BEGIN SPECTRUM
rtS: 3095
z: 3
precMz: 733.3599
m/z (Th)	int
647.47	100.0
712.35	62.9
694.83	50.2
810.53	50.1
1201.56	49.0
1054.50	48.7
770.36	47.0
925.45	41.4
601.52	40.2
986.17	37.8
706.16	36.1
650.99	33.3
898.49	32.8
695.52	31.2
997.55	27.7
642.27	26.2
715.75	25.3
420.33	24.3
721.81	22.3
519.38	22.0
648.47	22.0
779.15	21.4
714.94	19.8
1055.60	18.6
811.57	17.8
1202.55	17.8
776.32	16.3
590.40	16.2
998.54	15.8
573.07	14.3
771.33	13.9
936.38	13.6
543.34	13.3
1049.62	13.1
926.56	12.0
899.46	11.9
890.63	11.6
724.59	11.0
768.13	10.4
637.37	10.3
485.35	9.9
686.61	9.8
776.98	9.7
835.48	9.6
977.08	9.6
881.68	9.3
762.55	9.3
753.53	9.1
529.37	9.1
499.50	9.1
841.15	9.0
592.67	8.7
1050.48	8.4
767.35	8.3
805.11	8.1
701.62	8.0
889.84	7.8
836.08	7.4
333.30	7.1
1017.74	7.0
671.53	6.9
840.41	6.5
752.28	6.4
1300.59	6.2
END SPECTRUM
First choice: VKEGDLQQVM(+15.99)EDYGAVSSVK (0.99)
Formula: C93H152N24O35S
Precursor error: +0.3 ppm
Intensity explained: 70%
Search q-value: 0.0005
Protein match: RNA-binding protein (BatF92_03340, A0A0P0FAI0)
Protein's organism: Bacteroides thetaiotaomicron
Ions assigned:
| m/z | ion |
|---|---|
| 647.47 | y7 |
| 694.83 | b12++ |
| 810.53 | y8 |
| 1201.56 | y11 |
| 1054.50 | y10 |
| 770.36 | b7 |
| 925.45 | y9 |
| 601.52 | y11++ |
| 986.17 | y18++ |
| 650.99 | y12++ |
| 898.49 | b8 |
| 997.55 | b9 |
| 420.33 | y4 |
| 519.38 | y5 |
| 648.47 | y7 isotope |
| 779.15 | y14++ |
| 714.94 | y13++ |
| 1055.60 | y10 isotope |
| 811.57 | y8 isotope |
| 1202.55 | y11 isotope |
| 776.32 | b13++ |
| 590.40 | y6 |
| 998.54 | b9 isotope |
| 573.07 | b10++ |
| 771.33 | b7 isotope |
| 926.56 | y9 isotope |
| 899.46 | b8 isotope |
| 637.37 | b11++ |
| 835.48 | y15++ |
| 977.08 | b18++ or y18-H2O++ |
| 529.37 | b5 |
| 499.50 | b9++ |
| 767.35 | b13-H2O++ |
| 805.11 | b14++ |
| 889.84 | b16++ |
| 333.30 | y3 |
| 840.41 | b15++ |
| 752.28 | b7-H2O |
| 1300.59 | y12 |

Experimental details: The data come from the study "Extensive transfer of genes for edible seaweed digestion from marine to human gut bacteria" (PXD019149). This one is from Bacteroides thetaiotaomicron. Bacteroides thetaiotaomicron strain 3731 was grown on seaweed-derived carrageenan or galactose as the sole carbon source, in triplicate. Soluble, secreted and membrane proteomes were enriched and analysed by LC-MS/MS to find proteins used in seaweed polysaccharide degradation. Sample conditions: strain: 3731. Digestion was done with trypsin. The spectra come from LTQ Orbitrap Classic, and fragmentation was by CID. The fragment scans are low resolution (about ±0.5 m/z).